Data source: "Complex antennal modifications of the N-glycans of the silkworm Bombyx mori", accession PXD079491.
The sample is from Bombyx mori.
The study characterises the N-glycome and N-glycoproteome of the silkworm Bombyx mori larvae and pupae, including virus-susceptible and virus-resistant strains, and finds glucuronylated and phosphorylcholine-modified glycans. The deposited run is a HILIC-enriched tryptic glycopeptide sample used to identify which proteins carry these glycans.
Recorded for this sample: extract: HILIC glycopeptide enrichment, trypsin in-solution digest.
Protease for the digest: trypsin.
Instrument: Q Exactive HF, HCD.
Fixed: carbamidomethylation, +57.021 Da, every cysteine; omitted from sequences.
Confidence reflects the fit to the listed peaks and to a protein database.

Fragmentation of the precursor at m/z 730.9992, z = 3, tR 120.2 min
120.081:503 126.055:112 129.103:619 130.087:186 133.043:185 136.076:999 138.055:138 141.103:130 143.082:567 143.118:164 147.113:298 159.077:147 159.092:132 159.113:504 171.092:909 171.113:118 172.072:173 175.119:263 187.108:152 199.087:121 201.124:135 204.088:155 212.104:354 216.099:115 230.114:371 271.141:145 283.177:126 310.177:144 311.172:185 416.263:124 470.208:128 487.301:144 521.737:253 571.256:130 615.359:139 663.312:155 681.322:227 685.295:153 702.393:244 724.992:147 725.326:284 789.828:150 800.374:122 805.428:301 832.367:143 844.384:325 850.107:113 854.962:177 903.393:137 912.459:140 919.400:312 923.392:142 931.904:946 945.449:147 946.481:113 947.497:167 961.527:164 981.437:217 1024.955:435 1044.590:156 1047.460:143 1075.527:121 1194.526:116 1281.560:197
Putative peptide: AASVGNLCHSFQSFNTCYK
Confidence in the match: near certain, 99%
Calculated mass: 2189.9623 Da
Error: +6.2 ppm
Backbone bonds with an ion: 15 of 18
Species: Bombyx mori
Observed mass: 2189.976 Da
Order not shown by the fragments: N6-L7, C8-H9
Fragment assignments: y1 +K = 147.113, y2 +Y = 310.177, y3 +C = 470.208, y4 +T = 571.256, y5 +N = 685.295, y6 +F = 832.367, y7 +S = 919.400, y8 +Q = 1047.460, y9 +F = 1194.526, y10 +S = 1281.560, y12++ +CH = 789.828, y14++ +NL = 903.393, y15++ +G = 931.904, y16++ +V = 981.437, y17++ +S = 1024.955, b2 +AA = 143.082, b3 +S = 230.114, y1-H2O = 129.103, y1-NH3 = 130.087, y15-NH3++ = 923.392, b3-H2O = 212.104, b4-H2O = 311.172, parent-H2O+++ = 724.992, parent-NH3+++ = 725.326, internal-AS = 159.077, internal-SV-CO = 159.113, internal-GN = 172.072, internal-SV = 187.108, internal-QS = 216.099, internal-VGN = 271.141, F immonium = 120.081, C(cam) immonium = 133.043, Y immonium = 136.076